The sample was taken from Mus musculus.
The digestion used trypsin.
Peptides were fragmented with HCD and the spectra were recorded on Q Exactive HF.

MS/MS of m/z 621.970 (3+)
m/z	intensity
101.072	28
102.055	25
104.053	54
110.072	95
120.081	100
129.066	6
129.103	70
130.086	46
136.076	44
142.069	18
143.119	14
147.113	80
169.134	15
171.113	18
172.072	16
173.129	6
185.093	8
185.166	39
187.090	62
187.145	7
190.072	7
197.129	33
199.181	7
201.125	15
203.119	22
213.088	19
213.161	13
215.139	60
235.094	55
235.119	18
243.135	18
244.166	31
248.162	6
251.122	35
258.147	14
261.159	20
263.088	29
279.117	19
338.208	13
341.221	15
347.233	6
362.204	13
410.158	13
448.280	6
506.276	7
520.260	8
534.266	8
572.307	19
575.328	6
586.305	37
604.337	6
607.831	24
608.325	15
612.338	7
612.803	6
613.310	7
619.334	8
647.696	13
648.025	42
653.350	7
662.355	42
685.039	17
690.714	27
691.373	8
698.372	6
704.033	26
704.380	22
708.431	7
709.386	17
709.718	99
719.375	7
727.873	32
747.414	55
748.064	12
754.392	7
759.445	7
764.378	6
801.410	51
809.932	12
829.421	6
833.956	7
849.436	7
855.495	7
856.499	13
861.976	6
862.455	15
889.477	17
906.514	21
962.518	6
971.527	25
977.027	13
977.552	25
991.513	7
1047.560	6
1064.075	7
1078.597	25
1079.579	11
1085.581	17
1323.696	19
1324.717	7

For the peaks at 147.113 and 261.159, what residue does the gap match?
Measured gap 114.046 versus residue mass 114.043: a match to asparagine (N).

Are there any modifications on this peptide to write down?
No reportable modification.

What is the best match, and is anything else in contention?
1. MMFMSSATAFQRITNK (0.99)

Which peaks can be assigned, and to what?
101.072 (Q immonium); 104.053 (M immonium); 120.081 (F immonium); 129.103 (y1-H2O); 130.086 (y1-NH3); 147.113 (y1); 235.094 (a2); 261.159 (y2); 263.088 (b2); 362.204 (y3); 410.158 (b3); 575.328 (y10++); 653.350 (y12-H2O++); 662.355 (y12++); 727.873 (y13++); 759.445 (y6); 801.410 (y14++); 889.477 (y7-NH3); 906.514 (y7); 977.552 (y8); 1078.597 (y9); 1323.696 (y12)

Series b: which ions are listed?
b2 and b3.

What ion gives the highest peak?
mz=120.081; ion=F immonium; description=the immonium ion of phenylalanine

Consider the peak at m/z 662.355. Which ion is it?
Peak at m/z 662.355, assigned y12++: the last 12 residues (SSATAFQRITNK), charge 2+.